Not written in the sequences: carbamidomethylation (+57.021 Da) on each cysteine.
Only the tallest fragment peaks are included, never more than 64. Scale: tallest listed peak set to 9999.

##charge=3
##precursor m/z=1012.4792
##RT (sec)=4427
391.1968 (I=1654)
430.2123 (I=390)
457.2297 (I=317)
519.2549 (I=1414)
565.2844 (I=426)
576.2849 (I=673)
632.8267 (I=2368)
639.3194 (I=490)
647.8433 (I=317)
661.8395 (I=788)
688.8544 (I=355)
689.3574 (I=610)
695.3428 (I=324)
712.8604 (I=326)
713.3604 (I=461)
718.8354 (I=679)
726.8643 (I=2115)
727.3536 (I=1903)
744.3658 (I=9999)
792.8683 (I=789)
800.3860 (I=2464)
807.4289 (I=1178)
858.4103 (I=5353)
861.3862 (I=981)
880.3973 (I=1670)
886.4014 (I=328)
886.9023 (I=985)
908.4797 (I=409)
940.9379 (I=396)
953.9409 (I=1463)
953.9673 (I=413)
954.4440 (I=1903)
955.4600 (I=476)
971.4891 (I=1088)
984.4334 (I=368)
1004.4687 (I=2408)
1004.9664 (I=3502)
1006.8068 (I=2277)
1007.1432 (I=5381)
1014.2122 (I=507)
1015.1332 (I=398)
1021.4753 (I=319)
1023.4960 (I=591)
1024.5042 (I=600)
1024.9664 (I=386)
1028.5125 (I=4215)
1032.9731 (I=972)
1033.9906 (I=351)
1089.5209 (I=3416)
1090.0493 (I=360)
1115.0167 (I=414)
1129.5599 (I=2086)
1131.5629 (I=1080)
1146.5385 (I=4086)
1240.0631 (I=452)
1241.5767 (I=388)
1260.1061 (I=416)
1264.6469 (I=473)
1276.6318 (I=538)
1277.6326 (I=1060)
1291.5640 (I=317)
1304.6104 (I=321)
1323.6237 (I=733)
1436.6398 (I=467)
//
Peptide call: not identified
Neutral mass: 3034.416 Da

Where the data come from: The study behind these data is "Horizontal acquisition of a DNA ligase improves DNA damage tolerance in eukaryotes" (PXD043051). Sample source (organism): Adineta vaga. Sample details: material: whole animal soluble protein extract. Digestion of the proteins employed trypsin. MS/MS acquired on timsTOF Pro.